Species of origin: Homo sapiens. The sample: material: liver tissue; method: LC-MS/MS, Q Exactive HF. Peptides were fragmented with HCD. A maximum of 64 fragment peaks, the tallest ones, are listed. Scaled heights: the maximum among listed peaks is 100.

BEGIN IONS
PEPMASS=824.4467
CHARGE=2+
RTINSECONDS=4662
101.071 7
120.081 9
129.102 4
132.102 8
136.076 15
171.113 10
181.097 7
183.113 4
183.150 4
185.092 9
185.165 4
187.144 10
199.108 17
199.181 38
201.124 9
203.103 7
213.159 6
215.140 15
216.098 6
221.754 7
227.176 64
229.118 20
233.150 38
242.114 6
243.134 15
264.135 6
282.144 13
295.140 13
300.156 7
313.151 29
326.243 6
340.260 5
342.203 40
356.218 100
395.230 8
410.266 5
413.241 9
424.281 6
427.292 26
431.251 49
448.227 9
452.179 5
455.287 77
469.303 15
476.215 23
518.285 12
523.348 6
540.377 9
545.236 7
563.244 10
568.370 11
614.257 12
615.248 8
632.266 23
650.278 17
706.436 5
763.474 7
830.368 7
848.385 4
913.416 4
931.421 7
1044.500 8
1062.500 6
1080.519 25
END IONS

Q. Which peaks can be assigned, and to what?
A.
- y1, 132.102
- y2, 233.150
- y4, 431.251
- y5, 518.285
- y10, 1080.519
- b2, 227.176
- b3, 356.218
- b4, 455.287
- b5, 568.370
- y2-H2O, 215.140
- y4-H2O, 413.241
- a2, 199.181
- a4, 427.292
- a5, 540.377
- int PT-CO, 171.113
- int PT-H2O, 181.097
- int PS, 185.092
- int VI-CO, 185.165
- int PT, 199.108
- int EV-CO, 201.124
- int TT, 203.103
- int VI, 213.159
- int SQ, 216.098
- int EV, 229.118
- int LE, 243.134
- int PTT-H2O, 282.144
- int PSQ-H2O, 295.140
- int PTT, 300.156
- int PSQ, 313.151
- int LEV, 342.203
- int PSQY, 476.215
- int PSQYS, 563.244
- int PSQYSS, 650.278
- Q immonium, 101.071
- Y immonium, 136.076

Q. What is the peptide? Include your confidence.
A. LLEVIPSQYSSPTTI
Estimated confidence: 99%
Competing matches: none

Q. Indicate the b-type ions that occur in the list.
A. b2, b3, b4 and b5.

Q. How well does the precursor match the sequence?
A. From the calculated m/z, 824.4456, an error of +1.3 ppm follows.

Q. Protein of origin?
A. Peroxisomal bifunctional enzyme (EHHADH, Q08426), residues 442 to 456.